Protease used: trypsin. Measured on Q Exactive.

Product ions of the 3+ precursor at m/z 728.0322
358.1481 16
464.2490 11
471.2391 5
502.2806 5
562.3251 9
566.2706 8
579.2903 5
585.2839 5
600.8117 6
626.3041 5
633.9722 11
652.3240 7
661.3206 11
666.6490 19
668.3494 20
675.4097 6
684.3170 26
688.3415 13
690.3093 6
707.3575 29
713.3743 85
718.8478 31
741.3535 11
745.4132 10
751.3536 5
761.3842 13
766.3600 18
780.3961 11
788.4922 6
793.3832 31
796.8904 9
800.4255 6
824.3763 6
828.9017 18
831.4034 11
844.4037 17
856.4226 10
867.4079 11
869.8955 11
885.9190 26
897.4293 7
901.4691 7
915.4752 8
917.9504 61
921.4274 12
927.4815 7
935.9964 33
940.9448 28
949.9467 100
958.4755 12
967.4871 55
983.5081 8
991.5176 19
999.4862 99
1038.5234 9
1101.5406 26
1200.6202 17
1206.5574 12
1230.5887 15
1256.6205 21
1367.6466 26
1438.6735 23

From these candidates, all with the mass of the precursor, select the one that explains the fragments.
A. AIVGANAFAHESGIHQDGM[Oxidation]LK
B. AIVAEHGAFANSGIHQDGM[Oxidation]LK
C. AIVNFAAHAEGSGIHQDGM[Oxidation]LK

A. The counts of b and y ions that match are 14 for A, 7 for B and 6 for C.

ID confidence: 0.99
Fragment ions: {"y18(2+)": 949.9467, "y19(2+)": 999.4862, "y18-CH4SO(2+)": 917.9504, "y19-CH4SO(2+)": 967.4871, "y14(2+)": 793.3832, "y18-H2O(2+)": 940.9448, "y16(2+)": 885.9190, "y12(2+)": 684.3170, "y10": 1101.5406, "y12": 1367.6466, "y13": 1438.6735, "y15(2+)": 828.9017, "y7": 844.4037, "y11": 1230.5887, "y14-CH4SO(2+)": 761.3842, "y17(2+)": 921.4274, "b14-NH3(2+)": 661.3206, "y4": 464.2490, "y12-CH4SO(2+)": 652.3240, "y6-NH3": 690.3093, "y5": 579.2903}